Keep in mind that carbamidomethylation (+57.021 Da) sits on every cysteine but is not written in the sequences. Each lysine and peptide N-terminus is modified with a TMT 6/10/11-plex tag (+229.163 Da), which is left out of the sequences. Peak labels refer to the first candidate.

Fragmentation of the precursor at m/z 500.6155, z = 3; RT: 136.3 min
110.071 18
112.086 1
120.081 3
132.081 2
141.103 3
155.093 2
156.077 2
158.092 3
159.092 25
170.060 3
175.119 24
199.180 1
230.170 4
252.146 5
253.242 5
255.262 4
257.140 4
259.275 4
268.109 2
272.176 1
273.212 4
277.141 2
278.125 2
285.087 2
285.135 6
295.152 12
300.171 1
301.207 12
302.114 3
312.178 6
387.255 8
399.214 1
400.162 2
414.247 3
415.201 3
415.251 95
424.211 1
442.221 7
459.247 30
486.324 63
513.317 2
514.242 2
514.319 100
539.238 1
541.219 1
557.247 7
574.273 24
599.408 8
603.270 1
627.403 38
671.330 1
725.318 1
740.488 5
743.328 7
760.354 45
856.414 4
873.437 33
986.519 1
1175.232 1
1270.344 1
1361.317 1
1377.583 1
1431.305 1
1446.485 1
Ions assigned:
| m/z | ion |
|---|---|
| 514.32 | b3 |
| 415.25 | b2 |
| 486.32 | a3 |
| 760.35 | y5 |
| 627.40 | b4 |
| 873.44 | y6 |
| 459.25 | y3 |
| 159.09 | immonium W |
| 574.27 | y4 |
| 175.12 | y1 |
| 110.07 | immonium H |
| 295.15 | y2-NH3 |
| 301.21 | b1 |
| 387.26 | a2 |
| 599.41 | a4 |
| 442.22 | y3-NH3 |
| 743.33 | y5-NH3 |
| 557.25 | y4-NH3 |
| 312.18 | y2 |
| 285.14 | int. FH |
| 740.49 | b5 |
| 230.17 | tag ion |
| 273.21 | a1 |
| 257.14 | int. FH-CO |
| 856.41 | y6-NH3 |
| 302.11 | int. WD |
| 415.20 | int. IWD |
| 120.08 | immonium F |
| 158.09 | y1-NH3 |
| 400.16 | int. DFH |
| 272.18 | int. IW-CO |
| 986.52 | y7 |
| 300.17 | int. IW |
| 112.09 | immonium R-NH3 |
Best candidate: ANVIIWDFHR (0.99)
Calculated mass: 1498.8248 Da
Mass error: -0.1 ppm
Explained intensity: 91%
Bonds covered: 9 of 9
Order taken from the database: none

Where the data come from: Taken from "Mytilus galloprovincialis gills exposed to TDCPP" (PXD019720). In terms of species, the sample is from Mytilus galloprovincialis. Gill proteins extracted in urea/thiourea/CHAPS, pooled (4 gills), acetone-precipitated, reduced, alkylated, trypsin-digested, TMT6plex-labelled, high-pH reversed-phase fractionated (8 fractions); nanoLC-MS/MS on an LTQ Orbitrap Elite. Experimental condition: run type: fraction series; material: gills; mixed conditions: control, solvent control (acetone) and TDCPP 10 µg/L at 7 and 28 days; extract: high pH reversed-phase peptide fraction; fraction: fraction 7. The sample was digested using trypsin. Data acquired on LTQ Orbitrap Elite.